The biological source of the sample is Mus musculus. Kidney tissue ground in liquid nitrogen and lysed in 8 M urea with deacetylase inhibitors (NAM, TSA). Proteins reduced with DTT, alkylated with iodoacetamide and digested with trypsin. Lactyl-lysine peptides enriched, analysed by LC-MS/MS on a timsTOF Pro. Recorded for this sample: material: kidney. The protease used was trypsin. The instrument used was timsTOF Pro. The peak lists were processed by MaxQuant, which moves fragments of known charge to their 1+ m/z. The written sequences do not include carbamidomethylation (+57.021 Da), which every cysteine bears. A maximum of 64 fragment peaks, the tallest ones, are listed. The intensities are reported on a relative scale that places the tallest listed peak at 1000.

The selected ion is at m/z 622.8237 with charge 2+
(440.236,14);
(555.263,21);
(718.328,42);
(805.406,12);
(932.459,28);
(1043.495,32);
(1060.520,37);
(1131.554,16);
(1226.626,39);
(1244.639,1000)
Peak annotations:
  440.236 y3
  555.263 y4
  718.328 y5
  932.459 y6
  1060.520 y7
  1131.554 y8
  805.406 b6
  1043.495 y7-NH3
  1244.639 p
Best match: LAQK[+86.0368]YDHQR
Probability: 90%
Calculated mass: 1243.6309 Da
Mass error: +1.5 ppm
Bond coverage: 6 of 8
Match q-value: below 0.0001
Protein: Calponin-1 (Cnn1, Q08091)
Protein positions: 22-30
Organism: Mus musculus
Observed mass: 1243.633 Da
Residues whose order the peaks leave open: H7-R9